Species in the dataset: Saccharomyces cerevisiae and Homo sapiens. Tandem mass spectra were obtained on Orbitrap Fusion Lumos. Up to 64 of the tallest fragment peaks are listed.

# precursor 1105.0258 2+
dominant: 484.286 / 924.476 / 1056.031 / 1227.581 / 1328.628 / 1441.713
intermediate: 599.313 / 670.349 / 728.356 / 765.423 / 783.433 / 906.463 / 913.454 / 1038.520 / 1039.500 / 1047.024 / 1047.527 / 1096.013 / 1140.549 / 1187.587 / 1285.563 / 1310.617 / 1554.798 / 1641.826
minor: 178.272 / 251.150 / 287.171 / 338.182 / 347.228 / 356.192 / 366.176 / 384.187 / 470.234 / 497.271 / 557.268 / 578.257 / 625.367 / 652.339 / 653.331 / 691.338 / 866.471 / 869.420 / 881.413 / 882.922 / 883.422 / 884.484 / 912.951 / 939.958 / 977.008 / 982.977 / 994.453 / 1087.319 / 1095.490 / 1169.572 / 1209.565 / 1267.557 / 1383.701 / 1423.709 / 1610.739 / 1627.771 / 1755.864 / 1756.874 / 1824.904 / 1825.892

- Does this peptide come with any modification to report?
  Yes, it bears phosphorylation on S4.

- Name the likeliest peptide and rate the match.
  ASKS(ph)NSLITSTDPVEDHISK
Confidence: 95%

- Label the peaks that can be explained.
  int(HI) 251.150, b3 287.171, int(HIS) 338.182, y3 347.228, b4-H3PO4 356.192, int(DHI) 366.176, b5-H3PO4 470.234, y4 484.286, b6-H3PO4 557.268, int(PVEDH) 578.257, y5 599.313, b7-H3PO4 670.349, int(PVEDHI) 691.338, y6 728.356, b8-H3PO4 783.433, b8 881.413, b17-H3PO4++ 882.922, b17-H3PO4++ 13C 883.422, b9-H3PO4 884.484, y8-H2O 906.463, y17-H3PO4++ 912.951, y17-H3PO4++ 13C 913.454, y8 924.476, b19-H3PO4++ 982.977, y9 1039.500, prec-H3PO4++ 1056.031, prec-H2O++ 1096.013, y10 1140.549, b12-H3PO4 1187.587, y11-H2O 1209.565, y11 1227.581, b12-H2O 1267.557, b12 1285.563, y12-H2O 1310.617, y12 1328.628, b14-H3PO4 1383.701, y13-H2O 1423.709, y13 1441.713, y14 1554.798, b15 1610.739, b16-H3PO4 1627.771, y15 1641.826, y16 1755.864, y16 13C 1756.874, y17-H3PO4 1824.904, y17-H3PO4 13C 1825.892

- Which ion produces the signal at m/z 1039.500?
  The ion y9 gives the peak at m/z 1039.500; it corresponds to the last 9 residues (DPVEDHISK), charge 1+.

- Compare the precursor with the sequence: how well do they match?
  The calculated value is m/z 1105.0228, and the resulting error is +2.7 ppm.